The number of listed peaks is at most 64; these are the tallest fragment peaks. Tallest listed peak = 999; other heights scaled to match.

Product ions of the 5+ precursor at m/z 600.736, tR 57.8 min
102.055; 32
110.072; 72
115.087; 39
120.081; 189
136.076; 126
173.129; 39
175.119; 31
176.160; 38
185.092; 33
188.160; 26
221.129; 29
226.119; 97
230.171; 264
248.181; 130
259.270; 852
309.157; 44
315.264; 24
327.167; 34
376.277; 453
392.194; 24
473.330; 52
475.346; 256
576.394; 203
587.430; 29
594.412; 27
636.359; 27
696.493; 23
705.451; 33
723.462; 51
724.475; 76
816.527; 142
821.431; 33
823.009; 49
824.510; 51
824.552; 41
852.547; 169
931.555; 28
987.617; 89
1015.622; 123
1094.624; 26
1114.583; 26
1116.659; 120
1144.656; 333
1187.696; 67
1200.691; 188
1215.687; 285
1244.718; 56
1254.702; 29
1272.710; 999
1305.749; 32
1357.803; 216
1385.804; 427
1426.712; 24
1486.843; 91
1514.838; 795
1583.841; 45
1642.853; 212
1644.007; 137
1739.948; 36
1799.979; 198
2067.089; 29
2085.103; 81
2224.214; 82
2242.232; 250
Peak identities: y1 (376.28) | y2 (475.35) | y3 (576.39) | y4 (723.46) | y5 (824.51) | b1 (587.43) | b3 (852.55) | b5 (1144.66) | b6 (1215.69) | b7 (1272.71) | b8 (1385.80) | b9 (1514.84) | b11 (1739.95) | y4-H2O (705.45) | b7-H2O (1254.70) | a2 (696.49) | a3 (824.55) | a5 (1116.66) | a6 (1187.70) | a7 (1244.72) | a8 (1357.80) | a9 (1486.84) | int. PQ (226.12) | int. PQT-H2O (309.16) | int. PQT (327.17) | imm(E) (102.06) | imm(H) (110.07) | imm(F) (120.08) | imm(Y) (136.08) | whole tag (230.17)
First choice: (tmt)-K(tmt)HQYEAGLEPQTTAYTFTVK(tmt) (confidence 0.99)
Formula: C129[13C]12H218N29[15N]3O39 | Theoretical neutral mass: 2998.6373 Da | Explained intensity: 63% | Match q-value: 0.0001 | Observed mass: 2998.644 Da

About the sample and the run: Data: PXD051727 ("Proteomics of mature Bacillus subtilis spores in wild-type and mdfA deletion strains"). Organism: Bacillus subtilis PY79. Experimental condition: strain: PY79; material: mature spores; extract: high pH reversed-phase peptide fraction; fraction: 5. Proteins were proteolysed with trypsin. Acquired on Orbitrap Fusion.